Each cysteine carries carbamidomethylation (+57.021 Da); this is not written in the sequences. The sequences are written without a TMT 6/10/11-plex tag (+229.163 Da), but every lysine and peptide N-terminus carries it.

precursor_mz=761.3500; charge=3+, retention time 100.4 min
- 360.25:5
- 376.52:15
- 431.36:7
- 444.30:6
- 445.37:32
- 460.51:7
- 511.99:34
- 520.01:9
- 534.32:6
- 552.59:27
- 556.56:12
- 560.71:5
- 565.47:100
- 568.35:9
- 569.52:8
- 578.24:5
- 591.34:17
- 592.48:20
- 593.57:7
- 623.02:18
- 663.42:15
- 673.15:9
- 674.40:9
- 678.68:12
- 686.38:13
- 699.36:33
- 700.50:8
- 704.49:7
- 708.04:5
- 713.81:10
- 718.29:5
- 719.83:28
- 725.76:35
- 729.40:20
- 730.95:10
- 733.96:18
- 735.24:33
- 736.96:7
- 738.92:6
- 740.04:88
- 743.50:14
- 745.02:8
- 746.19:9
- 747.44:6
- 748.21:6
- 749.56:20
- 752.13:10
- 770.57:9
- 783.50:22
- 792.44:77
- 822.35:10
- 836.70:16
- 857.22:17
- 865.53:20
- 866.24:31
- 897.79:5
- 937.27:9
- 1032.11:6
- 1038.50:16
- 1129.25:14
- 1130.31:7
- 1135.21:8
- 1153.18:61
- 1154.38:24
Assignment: DVFSGSDTDPDM[+31.9898]AFCK
P(correct): 0.80
Runners-up: none of these [0.20]
Observed mass: 2281.028 Da
Assigned peaks:
- 1129.25: y7
- 565.47: y7^2+
- 623.02: y8^2+
- 673.15: y9^2+
- 730.95: y10^2+
- 444.30: b2
- 591.34: b3
- 735.24: b5
- 822.35: b6
- 937.27: b7
- 1038.50: b8
- 520.01: b8^2+
- 568.35: b9-H2O^2+
- 674.40: b11-H2O^2+
- 1130.31: y7 iso1

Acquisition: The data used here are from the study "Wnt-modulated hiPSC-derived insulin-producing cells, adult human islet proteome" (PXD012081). Sample source (organism): Homo sapiens. Sample conditions: run type: fraction series; material: hiPSC-derived pancreatic endocrine cells and adult pancreatic islets (mixed in TMT pool); extract: basic pH reversed-phase peptide fraction. Peptides were generated by digestion with trypsin. Instrument: Orbitrap Fusion, CID. Fragments were measured at unit resolution, so match them within 0.5 m/z.